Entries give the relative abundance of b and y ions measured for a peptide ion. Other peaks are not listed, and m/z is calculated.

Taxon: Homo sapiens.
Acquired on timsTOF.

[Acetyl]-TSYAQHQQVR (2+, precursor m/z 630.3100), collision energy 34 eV
(274.187 55%) y2
(394.161 22%) b3
(402.246 50%) y3
(465.198 52%) b4
(530.305 77%) y4
(593.257 31%) b5
(667.363 80%) y5
(730.315 55%) b6
(795.422 81%) y6
(858.374 43%) b7
(866.459 100%) y7
(986.433 52%) b8
(1029.522 31%) y8
(1085.501 56%) b9
(1116.554 26%) y9

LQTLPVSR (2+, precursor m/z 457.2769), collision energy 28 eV
(242.150 26%) b2
(262.151 11%) y2
(343.198 22%) b3
(361.219 19%) y3
(458.272 40%) y4
(571.356 39%) y5
(652.403 4%) b6
(672.404 100%) y6
(739.435 9%) b7
(800.462 8%) y7

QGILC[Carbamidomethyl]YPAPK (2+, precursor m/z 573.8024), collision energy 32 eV
(244.166 62%) y2
(299.171 38%) b3
(412.255 23%) y4
(572.286 25%) b5
(575.319 33%) y5
(735.349 100%) y6
(832.402 24%) b7
(848.433 41%) y7
(903.439 18%) b8
(961.518 16%) y8
(1018.539 22%) y9

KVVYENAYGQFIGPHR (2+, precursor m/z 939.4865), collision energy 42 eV
(327.239 60%) b3
(466.252 82%) y4
(490.302 48%) b4
(579.336 46%) y5
(619.345 70%) b5
(726.405 100%) y6
(804.425 94%) b7
(854.463 82%) y7
(911.485 68%) y8
(967.488 39%) b8
(1024.510 44%) b9
(1074.548 34%) y9
(1259.628 39%) y11
(1388.671 70%) y12
(1412.721 68%) b12
(1551.734 26%) y13

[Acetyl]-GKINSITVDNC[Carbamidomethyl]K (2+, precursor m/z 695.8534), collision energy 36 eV
(228.134 54%) b2
(307.143 75%) y2
(341.218 59%) b3
(421.186 88%) y3
(536.213 46%) y4
(635.282 21%) y5
(736.329 100%) y6
(756.425 93%) b7
(936.445 47%) y8
(1050.488 47%) y9
(1163.573 27%) y10

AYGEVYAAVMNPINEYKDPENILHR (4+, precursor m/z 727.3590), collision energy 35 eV
(235.108 60%) b2
(292.129 49%) b3
(425.262 23%) y3
(683.304 71%) b6
(825.378 82%) b8
(869.450 100%) y14²⁺
(878.484 37%) y7
(926.471 41%) y15²⁺
(991.991 47%) y16²⁺
(1077.044 34%) y18²⁺
(1194.094 27%) y20²⁺

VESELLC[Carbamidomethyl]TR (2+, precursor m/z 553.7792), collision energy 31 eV
(229.118 25%) b2
(316.150 26%) b3
(436.197 27%) y3
(445.193 22%) b4
(549.281 13%) y4
(662.365 37%) y5
(671.361 25%) b6
(791.408 37%) y6
(878.440 100%) y7
(1007.483 11%) y8

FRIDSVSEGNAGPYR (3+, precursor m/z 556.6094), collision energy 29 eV
(304.177 40%) b2
(310.164 53%) b5²⁺
(338.182 62%) y2
(403.214 63%) b7²⁺
(435.235 50%) y3
(492.257 100%) y4
(496.246 48%) b9²⁺
(532.288 32%) b4
(553.267 17%) b10²⁺
(563.294 41%) y5
(588.786 26%) b11²⁺
(619.320 68%) b5
(665.823 24%) b13²⁺
(677.337 32%) y6
(718.388 38%) b6
(734.358 31%) y7
(805.420 29%) b7
(863.401 12%) y8
(934.463 38%) b8
(950.433 30%) y9
(991.484 22%) b9
(1105.527 27%) b10

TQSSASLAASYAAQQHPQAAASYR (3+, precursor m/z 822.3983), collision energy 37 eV
(230.114 22%) b2
(317.146 21%) b3
(404.178 33%) b4
(425.214 13%) y3
(475.215 13%) b5
(562.247 15%) b6
(567.289 30%) y5
(628.810 24%) y11²⁺
(638.326 17%) y6
(664.329 44%) y12²⁺
(675.331 38%) b7
(699.847 35%) y13²⁺
(746.368 8%) b8
(766.384 19%) y7
(781.379 50%) y14²⁺
(801.879 13%) b16²⁺
(817.405 29%) b9
(824.895 100%) y15²⁺
(860.414 87%) y16²⁺
(863.437 74%) y8
(895.932 62%) y17²⁺
(904.437 14%) b10
(952.474 19%) y18²⁺
(995.990 33%) y19²⁺
(1000.496 16%) y9
(1031.509 19%) y20²⁺
(1067.500 11%) b11
(1075.025 27%) y21²⁺
(1118.541 63%) y22²⁺
(1128.554 15%) y10
(1138.537 13%) b12
(1182.570 9%) y23²⁺
(1256.613 10%) y11
(1327.650 13%) y12

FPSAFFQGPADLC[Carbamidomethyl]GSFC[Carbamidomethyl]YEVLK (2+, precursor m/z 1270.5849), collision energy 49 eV
(550.266 24%) b5
(697.334 84%) b6
(825.393 55%) b7
(882.414 54%) b8
(979.467 58%) b9
(1050.504 63%) b10
(1102.524 65%) y9
(1165.531 100%) b11
(1262.554 82%) y10
(1658.755 66%) y14

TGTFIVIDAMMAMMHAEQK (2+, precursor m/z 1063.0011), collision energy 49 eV
(260.124 66%) b3
(404.214 23%) y3
(407.193 53%) b4
(475.251 100%) y4
(520.277 51%) b5
(612.310 56%) y5
(619.345 90%) b6
(732.429 64%) b7
(743.350 62%) y6
(847.456 51%) b8
(874.391 36%) y7
(918.493 31%) b9
(945.428 28%) y8
(1049.534 25%) b10
(1076.469 43%) y9
(1180.574 34%) b11
(1207.509 17%) y10
(1251.611 37%) b12
(1278.546 70%) y11
(1393.573 22%) y12
(1506.657 19%) y13
(1605.726 22%) y14

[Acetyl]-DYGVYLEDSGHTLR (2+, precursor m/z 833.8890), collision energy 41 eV
(321.108 44%) b2
(378.130 100%) b3
(389.251 29%) y3
(477.198 22%) b4
(526.310 48%) y4
(640.261 24%) b5
(670.363 46%) y6
(753.345 20%) b6
(785.390 32%) y7
(914.433 19%) y8
(1027.517 44%) y9
(1190.580 77%) y10
(1289.648 18%) y11
(1346.670 35%) y12
(1492.659 25%) b13

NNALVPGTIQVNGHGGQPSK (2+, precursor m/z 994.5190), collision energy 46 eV
(300.130 49%) b3
(331.198 46%) y3
(413.214 28%) b4
(512.283 100%) b5
(767.379 48%) y8
(767.405 23%) b8
(881.422 29%) y9
(980.491 35%) y10
(1108.549 24%) y11
(1221.633 26%) y12
(1322.681 41%) y13
(1476.755 19%) y15
(1575.824 29%) y16

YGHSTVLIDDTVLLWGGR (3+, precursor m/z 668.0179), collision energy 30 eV
(289.162 45%) y3
(358.151 24%) b3
(436.237 44%) b8²⁺
(475.241 100%) y4
(546.231 41%) b5
(588.325 45%) y5
(601.788 45%) b11²⁺
(645.299 44%) b6
(651.322 47%) b12²⁺
(701.409 49%) y6
(758.383 35%) b7
(800.478 78%) y7
(871.467 63%) b8
(885.957 20%) b16²⁺
(901.525 31%) y8
(914.467 39%) b17²⁺
(986.494 20%) b9
(1016.552 16%) y9
(1101.521 28%) b10
(1202.569 17%) b11
(1301.637 26%) b12